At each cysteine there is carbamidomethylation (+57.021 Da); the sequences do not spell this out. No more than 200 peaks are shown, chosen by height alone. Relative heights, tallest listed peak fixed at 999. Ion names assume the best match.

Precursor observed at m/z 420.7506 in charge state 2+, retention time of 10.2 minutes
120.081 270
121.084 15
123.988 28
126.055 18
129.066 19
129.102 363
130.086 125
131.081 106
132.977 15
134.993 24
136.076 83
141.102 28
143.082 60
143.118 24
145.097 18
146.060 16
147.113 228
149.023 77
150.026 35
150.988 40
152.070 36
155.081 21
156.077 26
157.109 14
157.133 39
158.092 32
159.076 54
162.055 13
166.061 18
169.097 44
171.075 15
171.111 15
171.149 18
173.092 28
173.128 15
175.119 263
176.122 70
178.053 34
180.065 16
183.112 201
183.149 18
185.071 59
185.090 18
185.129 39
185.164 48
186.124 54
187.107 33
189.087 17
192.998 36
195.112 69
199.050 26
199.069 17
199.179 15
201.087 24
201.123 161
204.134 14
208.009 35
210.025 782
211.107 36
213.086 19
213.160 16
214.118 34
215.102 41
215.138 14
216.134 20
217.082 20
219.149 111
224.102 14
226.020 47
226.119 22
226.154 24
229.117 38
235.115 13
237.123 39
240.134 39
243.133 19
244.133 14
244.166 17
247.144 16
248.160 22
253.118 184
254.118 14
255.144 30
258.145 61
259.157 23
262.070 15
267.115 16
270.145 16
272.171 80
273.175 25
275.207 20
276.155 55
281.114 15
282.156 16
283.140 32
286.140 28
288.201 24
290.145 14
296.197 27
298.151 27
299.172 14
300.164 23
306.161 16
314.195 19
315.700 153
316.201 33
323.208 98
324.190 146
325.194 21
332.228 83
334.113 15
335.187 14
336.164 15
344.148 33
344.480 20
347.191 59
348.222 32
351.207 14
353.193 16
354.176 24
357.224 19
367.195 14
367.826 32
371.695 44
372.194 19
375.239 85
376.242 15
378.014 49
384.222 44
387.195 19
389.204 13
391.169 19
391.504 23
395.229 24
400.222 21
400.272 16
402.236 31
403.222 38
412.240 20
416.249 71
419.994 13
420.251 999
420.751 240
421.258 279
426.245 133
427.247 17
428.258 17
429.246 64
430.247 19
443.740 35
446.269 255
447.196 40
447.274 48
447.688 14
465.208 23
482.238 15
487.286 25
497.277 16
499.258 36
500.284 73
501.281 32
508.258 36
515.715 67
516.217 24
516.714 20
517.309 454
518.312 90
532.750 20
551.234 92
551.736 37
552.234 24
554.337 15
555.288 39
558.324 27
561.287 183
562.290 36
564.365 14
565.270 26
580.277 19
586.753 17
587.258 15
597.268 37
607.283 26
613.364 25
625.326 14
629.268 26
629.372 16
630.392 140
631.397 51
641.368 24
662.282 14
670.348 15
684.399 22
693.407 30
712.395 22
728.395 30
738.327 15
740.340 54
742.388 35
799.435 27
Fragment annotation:
m/z 147.113: y1
m/z 275.207: y2
m/z 332.228: y3
m/z 446.269: y4
m/z 517.309: y5
m/z 259.157: y5++
m/z 630.392: y6
m/z 315.700: y6++
m/z 211.107: b2
m/z 324.190: b3
m/z 395.229: b4
m/z 129.102: y1-H2O
m/z 130.086: y1-NH3
m/z 428.258: y4-H2O
m/z 429.246: y4-NH3
m/z 500.284: y5-NH3
m/z 613.364: y6-NH3
m/z 183.112: a2
m/z 296.197: a3
m/z 412.240: p-NH3++
m/z 420.751: p++
m/z 299.172: int(LAN)
m/z 300.164: int(NGK)
m/z 316.201: y6++ isotope
m/z 325.194: b3 isotope
m/z 430.247: y4-NH3 isotope
m/z 447.274: y4 isotope
m/z 518.312: y5 isotope
m/z 631.397: y6 isotope
Call: [-17.0265]-QVLANGKK
How sure: confident, 98%
Formula: C37H65N11O11 | Error: +0.2 ppm | Cleavages seen: 6 of 7 | Residues the ladder does not order: Q1-V2

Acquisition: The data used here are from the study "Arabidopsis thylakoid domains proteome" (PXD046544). The sample was prepared from Arabidopsis thaliana. The sample: strain: Col-0; genotype: wild type; material: thylakoid stroma lamellae fraction. The peptides come from proteins digested with trypsin. Instrument used: Q Exactive. Fragmentation used: HCD.